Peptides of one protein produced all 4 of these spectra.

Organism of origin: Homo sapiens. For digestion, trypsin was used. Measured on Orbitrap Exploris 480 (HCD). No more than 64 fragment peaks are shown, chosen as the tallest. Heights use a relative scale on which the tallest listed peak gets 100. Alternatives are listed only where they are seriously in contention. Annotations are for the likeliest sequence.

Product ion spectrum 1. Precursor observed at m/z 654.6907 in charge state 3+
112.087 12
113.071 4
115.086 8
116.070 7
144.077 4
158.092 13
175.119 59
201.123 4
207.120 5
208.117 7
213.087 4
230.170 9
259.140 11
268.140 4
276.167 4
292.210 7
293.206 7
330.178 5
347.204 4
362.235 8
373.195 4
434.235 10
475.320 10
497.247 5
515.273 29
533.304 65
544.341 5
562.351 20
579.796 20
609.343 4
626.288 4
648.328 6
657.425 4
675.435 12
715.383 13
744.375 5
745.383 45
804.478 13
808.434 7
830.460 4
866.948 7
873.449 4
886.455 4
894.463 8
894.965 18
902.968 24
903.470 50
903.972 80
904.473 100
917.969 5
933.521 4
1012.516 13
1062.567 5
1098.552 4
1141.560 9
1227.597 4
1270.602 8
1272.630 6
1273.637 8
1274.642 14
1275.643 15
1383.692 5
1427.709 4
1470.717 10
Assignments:
- y1, 175.119
- y2, 276.167
- y3, 347.204
- y4, 434.235
- y5, 533.304
- y6, 648.328
- y7, 745.383
- y7^2+, 373.195
- y10^2+, 515.273
- y11^2+, 579.796
- y14^2+, 744.375
- b1, 362.235
- b2, 475.320
- b3, 562.351
- b4, 675.435
- b5, 804.478
- b6, 933.521
- b9^2+, 609.343
- b11^2+, 715.383
- b13^2+, 808.434
- y1-NH3, 158.092
- y2-NH3, 259.140
- y3-NH3, 330.178
- y10-NH3, 1012.516
- y11-NH3, 1141.560
- y12-NH3, 1270.602
- y13-NH3, 1383.692
- y14-NH3, 1470.717
- b3-H2O, 544.341
- b4-H2O, 657.425
- internal IS, 201.123
- internal PD, 213.087
- immonium R-NH3, 112.087
Shortlist: {"[TMTpro]-GISLEEGARPDVSATR": 0.99}

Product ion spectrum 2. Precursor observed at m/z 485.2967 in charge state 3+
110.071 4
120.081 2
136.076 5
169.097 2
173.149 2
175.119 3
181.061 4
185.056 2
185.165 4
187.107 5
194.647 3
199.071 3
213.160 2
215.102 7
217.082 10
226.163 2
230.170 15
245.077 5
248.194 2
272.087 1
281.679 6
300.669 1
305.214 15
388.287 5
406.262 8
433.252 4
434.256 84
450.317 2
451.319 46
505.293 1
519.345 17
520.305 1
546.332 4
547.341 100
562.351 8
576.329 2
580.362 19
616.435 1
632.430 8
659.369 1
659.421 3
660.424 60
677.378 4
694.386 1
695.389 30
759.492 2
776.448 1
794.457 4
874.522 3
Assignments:
- y1, 451.319
- y1^2+, 226.163
- y2, 580.362
- y3, 695.389
- y4, 794.457
- b1, 434.256
- b2, 547.341
- b3, 660.424
- b4, 759.492
- b5, 874.522
- y2-H2O, 562.351
- y2-H2O^2+, 281.679
- y3-H2O, 677.378
- y4-H2O, 776.448
- a1, 406.262
- a2, 519.345
- a3, 632.430
- internal LV-CO, 185.165
- internal VD-CO, 187.107
- internal LV, 213.160
- internal VD, 215.102
- internal DE-CO, 217.082
- internal DE, 245.077
- tag ion, 305.214
Shortlist: {"[TMTpro]-EILVDEK[TMTpro]": 0.98}

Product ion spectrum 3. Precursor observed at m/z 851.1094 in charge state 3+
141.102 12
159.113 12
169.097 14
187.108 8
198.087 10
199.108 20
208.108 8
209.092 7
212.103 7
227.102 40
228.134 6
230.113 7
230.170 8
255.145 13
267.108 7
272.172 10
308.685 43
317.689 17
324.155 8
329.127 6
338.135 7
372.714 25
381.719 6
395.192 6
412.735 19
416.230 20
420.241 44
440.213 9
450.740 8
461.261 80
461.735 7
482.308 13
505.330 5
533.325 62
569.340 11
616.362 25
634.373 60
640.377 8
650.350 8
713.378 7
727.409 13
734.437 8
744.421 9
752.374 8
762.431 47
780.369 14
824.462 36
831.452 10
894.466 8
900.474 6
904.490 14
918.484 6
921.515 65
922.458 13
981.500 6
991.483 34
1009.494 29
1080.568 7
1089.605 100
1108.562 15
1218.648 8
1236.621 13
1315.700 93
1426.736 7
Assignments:
- y2, 272.172
- y4, 482.308
- y5, 569.340
- y6, 640.377
- y7, 727.409
- y8, 824.462
- y8^2+, 412.735
- y9, 921.515
- y9^2+, 461.261
- y11, 1089.605
- y12, 1218.648
- y13, 1315.700
- b1, 420.241
- b2, 533.325
- b3, 634.373
- b4, 762.431
- b5, 922.458
- b6, 1009.494
- b7, 1108.562
- b8, 1236.621
- y2-NH3, 255.145
- y9-NH3, 904.490
- y14-NH3, 1426.736
- y14-H2O^2+, 713.378
- b3-H2O, 616.362
- b4-H2O, 744.421
- b6-H2O, 991.483
- a2, 505.330
- a4, 734.437
- a5, 894.466
- a6, 981.500
- a7, 1080.568
- internal PA-CO, 141.102
- internal SV-CO, 159.113
- internal PA, 169.097
- internal SV, 187.108
- internal PE-CO, 199.108
- internal PE-H2O, 209.092
- internal TQ-H2O, 212.103
- internal PE, 227.102
- internal VQ, 228.134
- internal TQ, 230.113
- internal PEP, 324.155
- internal PEPA, 395.192
- internal PPSAS, 440.213
Shortlist: {"[TMTpro]-DITQC[Carbamidomethyl]SVQPEPAPPSASPLPR": 0.99}

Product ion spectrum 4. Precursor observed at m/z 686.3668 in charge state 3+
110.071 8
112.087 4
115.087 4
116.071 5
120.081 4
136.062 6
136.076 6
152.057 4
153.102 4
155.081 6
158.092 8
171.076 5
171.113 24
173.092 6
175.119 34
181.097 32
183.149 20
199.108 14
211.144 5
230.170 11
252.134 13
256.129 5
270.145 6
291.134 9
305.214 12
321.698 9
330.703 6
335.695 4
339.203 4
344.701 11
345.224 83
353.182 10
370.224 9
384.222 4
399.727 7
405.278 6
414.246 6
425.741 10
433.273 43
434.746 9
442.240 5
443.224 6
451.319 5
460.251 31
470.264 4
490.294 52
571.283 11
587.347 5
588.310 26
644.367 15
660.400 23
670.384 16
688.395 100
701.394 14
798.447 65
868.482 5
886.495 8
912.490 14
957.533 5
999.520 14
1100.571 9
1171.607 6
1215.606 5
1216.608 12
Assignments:
- y1, 175.119
- y3, 345.224
- y4, 460.251
- y5, 588.310
- y6, 701.394
- y7, 798.447
- y7^2+, 399.727
- y8, 912.490
- y9, 999.520
- y10, 1100.571
- y11, 1171.607
- b1, 433.273
- b2, 490.294
- b3, 587.347
- b4, 688.395
- b6, 886.495
- b7, 957.533
- y1-NH3, 158.092
- y4-H2O, 442.240
- y4-NH3, 443.224
- y5-NH3, 571.283
- b4-H2O, 670.384
- b6-H2O, 868.482
- a1, 405.278
- a4, 660.400
- internal GP, 155.081
- internal GL, 171.113
- internal TA, 173.092
- internal PT-H2O, 181.097
- internal PI-CO, 183.149
- internal PT, 199.108
- internal PI, 211.144
- internal PTA-H2O, 252.134
- internal GPT, 256.129
- internal PTA, 270.145
- internal PIQ, 339.203
- internal GPTP, 353.182
- immonium R-NH3, 112.087
- tag ion, 305.214
Shortlist: {"[TMTpro]-QGPTPTATSNPIQDGLR": 0.99}

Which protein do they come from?
Xin actin-binding repeat-containing protein 1 (XIRP1, Q702N8).